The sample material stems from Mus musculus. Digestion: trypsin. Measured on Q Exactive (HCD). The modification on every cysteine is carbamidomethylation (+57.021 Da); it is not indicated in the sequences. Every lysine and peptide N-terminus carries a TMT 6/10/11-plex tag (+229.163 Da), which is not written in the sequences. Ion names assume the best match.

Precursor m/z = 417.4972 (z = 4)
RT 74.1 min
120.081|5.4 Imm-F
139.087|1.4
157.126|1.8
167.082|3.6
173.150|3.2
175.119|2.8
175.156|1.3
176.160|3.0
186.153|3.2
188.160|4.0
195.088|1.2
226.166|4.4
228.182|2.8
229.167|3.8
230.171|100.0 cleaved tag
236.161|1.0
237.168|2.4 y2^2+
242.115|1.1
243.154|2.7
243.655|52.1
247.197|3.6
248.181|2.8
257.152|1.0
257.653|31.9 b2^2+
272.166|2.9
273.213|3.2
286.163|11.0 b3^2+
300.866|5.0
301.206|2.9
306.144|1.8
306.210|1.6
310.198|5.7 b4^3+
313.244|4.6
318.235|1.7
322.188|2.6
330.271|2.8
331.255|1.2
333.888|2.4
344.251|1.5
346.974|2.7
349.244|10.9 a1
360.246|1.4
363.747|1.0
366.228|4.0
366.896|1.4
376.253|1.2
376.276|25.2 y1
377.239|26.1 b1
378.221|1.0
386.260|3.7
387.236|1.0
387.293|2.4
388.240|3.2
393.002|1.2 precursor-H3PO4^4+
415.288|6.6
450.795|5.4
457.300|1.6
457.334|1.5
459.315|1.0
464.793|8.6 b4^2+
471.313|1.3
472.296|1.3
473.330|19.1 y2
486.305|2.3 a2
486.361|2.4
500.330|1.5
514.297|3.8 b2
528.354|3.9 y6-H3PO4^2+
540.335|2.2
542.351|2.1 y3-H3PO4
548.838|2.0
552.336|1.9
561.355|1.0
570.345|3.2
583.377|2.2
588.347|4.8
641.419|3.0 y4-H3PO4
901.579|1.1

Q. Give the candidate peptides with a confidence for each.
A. FHGKVS(ph)PK
Reliability: 99%

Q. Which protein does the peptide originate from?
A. Shiftless antiviral inhibitor of ribosomal frameshifting protein homolog (Shfl, Q8CAK3), residues 19 to 26.

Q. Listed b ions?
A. b1, b2, b3 and b4.

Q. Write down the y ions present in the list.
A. y1 and y2.